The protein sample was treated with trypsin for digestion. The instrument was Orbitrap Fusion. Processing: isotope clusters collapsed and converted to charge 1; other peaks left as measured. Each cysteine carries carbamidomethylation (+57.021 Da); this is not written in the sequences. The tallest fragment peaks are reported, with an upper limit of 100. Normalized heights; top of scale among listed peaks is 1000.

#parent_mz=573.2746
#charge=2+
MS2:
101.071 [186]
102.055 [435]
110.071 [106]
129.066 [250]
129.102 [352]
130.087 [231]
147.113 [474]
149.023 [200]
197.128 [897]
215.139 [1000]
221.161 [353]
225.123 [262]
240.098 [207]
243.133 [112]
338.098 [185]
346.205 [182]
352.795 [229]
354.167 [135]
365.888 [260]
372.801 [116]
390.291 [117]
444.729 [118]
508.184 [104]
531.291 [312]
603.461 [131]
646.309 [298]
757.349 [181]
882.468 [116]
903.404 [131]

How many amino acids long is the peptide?
10 residues long.

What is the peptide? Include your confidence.
ELEQDGQAQK
Estimated confidence: 0.99
Alternative assignments: -

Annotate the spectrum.
imm(Q) (101.071), a1 (102.055), y1-H2O (129.102), y1-NH3 (130.087), y1 (147.113), a2 (215.139), b2-H2O (225.123), b2 (243.133), y3 (346.205), b3-H2O (354.167), y5 (531.291), y6 (646.309), y7-NH3 (757.349), y8 (903.404)

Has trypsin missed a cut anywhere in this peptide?
None present.

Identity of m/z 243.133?
For m/z 243.133, the assignment is b2: the first 2 residues (EL), charge 1+.

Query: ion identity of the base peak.
You are looking at a2 at m/z 215.139, which corresponds to the first 2 residues (EL), charge 1+, minus CO.

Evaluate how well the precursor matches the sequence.
Referenced to the computed m/z of 573.2753, the error is -1.2 ppm.